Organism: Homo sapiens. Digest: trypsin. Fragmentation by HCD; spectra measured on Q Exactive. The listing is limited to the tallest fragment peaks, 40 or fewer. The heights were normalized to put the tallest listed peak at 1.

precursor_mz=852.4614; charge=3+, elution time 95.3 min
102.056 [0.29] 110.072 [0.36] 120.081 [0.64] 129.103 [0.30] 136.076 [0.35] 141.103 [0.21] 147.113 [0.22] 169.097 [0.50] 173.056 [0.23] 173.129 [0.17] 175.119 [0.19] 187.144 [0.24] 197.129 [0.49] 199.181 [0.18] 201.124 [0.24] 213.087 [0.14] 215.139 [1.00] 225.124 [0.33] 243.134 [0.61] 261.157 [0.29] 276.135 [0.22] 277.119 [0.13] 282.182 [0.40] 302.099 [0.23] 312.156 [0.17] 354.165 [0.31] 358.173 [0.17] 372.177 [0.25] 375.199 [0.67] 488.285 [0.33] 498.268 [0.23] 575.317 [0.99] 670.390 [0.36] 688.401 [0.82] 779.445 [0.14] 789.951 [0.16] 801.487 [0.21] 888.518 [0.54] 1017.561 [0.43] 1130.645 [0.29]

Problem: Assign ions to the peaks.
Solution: 147.113 y1, 261.157 y2, 375.199 y3, 488.285 y4, 575.317 y5, 688.401 y6, 801.487 y7, 888.518 y8, 1017.561 y9, 1130.645 y10, 243.134 b2, 372.177 b3, 129.103 y1-H2O, 358.173 y3-NH3, 670.390 y6-H2O, 225.124 b2-H2O, 354.165 b3-H2O, 102.056 a1, 215.139 a2, 141.103 internal PA-CO, 169.097 internal PA, 173.129 internal SL-CO, 201.124 internal SL, 276.135 internal FQ, 277.119 internal EF, 282.182 internal PAI, 498.268 internal K(+114.04)GPT, 120.081 imm F

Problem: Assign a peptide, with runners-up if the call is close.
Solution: ELEFQK(+114.04)GPTPAILESLISINNK - 99%